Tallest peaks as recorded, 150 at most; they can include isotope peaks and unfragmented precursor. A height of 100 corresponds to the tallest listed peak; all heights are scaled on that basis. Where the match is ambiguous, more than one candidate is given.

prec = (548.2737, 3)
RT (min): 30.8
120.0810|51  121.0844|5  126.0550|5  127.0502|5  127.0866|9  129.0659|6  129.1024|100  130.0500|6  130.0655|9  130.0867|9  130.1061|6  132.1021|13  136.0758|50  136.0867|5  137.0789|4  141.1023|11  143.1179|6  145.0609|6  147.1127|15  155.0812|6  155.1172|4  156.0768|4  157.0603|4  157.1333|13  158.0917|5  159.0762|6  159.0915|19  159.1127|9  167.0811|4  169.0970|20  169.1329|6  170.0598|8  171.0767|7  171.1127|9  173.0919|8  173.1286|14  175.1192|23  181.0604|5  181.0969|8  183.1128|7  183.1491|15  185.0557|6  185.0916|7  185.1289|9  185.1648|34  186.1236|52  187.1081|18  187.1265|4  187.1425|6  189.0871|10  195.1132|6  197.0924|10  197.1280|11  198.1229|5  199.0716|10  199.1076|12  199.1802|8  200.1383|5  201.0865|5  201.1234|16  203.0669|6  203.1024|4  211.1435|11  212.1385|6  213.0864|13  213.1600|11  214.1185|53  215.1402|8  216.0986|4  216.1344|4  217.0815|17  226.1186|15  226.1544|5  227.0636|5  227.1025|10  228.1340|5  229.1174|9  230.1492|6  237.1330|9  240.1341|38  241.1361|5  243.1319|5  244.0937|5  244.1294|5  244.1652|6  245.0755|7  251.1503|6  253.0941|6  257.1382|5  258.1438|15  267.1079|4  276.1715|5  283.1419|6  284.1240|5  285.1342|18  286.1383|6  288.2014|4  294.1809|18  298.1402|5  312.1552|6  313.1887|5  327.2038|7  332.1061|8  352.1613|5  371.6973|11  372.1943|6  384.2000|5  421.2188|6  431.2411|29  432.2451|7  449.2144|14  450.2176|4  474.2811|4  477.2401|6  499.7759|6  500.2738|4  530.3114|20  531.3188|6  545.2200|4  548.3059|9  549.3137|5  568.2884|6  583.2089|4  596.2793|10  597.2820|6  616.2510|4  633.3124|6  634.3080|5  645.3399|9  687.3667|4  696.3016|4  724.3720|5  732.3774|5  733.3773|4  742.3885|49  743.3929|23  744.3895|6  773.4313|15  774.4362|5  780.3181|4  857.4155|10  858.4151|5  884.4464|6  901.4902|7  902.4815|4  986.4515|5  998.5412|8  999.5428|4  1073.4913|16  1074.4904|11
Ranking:
  GSIVNVSEDPDVHFK (prob. 0.99)
Molecular formula: C72H111N19O25
Backbone bonds with an ion: 11 of 14
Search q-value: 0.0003
From protein: Clathrin heavy chain (AA0117_g6083, A0A177DR56)
Protein positions: 726-740
Order not shown by the fragments: G1-S2, V4-V6
Annotation: y1-H2O (129.1024), imm(F) (120.0810), y6 (742.3885), b3-H2O (240.1341), y3 (431.2411), y6 isotope (743.3929), y4 (530.3114), y2 (294.1809), y9 (1073.4913), b3 (258.1438), y1 (147.1127), PDVH internal (449.2144), y6²⁺ (371.6973), y9 isotope (1074.4904), PDVHF internal (596.2793), y7 (857.4155), y1-NH3 (130.0867), y5 (645.3399), SED internal (332.1061), y3 isotope (432.2451), IVN internal (327.2038), PDV internal (312.1552), y4 isotope (531.3188), y6 2nd isotope (744.3895), PDVHF internal isotope (597.2820), a3 (230.1492), b2 (145.0609), y7 isotope (858.4151), VNV internal (313.1887), VHF internal (384.2000), y2-H2O (276.1715), imm(F) isotope (121.0844), y8 (986.4515), b2-H2O (127.0502), b3-H2O isotope (241.1361), DVH internal (352.1613), y6-H2O (724.3720), PDVH internal isotope (450.2176)

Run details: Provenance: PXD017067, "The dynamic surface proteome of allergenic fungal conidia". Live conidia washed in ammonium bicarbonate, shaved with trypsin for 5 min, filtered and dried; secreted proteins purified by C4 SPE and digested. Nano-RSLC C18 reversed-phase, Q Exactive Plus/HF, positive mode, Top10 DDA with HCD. Conditions of this sample: organism: Alternaria alternata; material: resting conidia. Digestion was done with trypsin.